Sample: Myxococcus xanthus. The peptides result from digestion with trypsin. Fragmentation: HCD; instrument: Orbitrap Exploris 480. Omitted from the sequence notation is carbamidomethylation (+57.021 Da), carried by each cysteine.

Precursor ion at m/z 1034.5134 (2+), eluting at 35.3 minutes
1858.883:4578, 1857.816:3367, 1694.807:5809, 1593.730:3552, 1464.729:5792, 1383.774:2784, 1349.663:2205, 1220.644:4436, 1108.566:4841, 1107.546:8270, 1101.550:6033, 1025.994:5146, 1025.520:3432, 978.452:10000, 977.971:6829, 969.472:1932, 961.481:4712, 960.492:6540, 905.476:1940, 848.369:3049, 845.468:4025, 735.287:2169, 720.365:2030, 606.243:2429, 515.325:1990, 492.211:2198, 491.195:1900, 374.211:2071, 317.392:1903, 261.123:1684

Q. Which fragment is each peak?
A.
mz,ion
515.33,y4+
845.47,y7+
960.49,y8+
1107.55,y9+
1220.64,y10+
1349.66,y11+
1464.73,y12+
1593.73,y13+
1694.81,y14+
977.97,y16++
374.21,b3+
848.37,b7+
1025.52,precursor-H2O++
1025.99,precursor-NH3++
261.12,internal-PY
606.24,internal-PYTED
735.29,internal-PYTEDE

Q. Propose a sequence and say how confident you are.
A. IPYTEDELFDACVNLLR, probable

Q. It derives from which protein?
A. Branched-chain-amino-acid aminotransferase (ilvE, A0AAE6KSD9), residues 78 to 94.

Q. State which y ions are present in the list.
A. y4, y7, y8, y9, y10, y11, y12, y13, y14 and y16.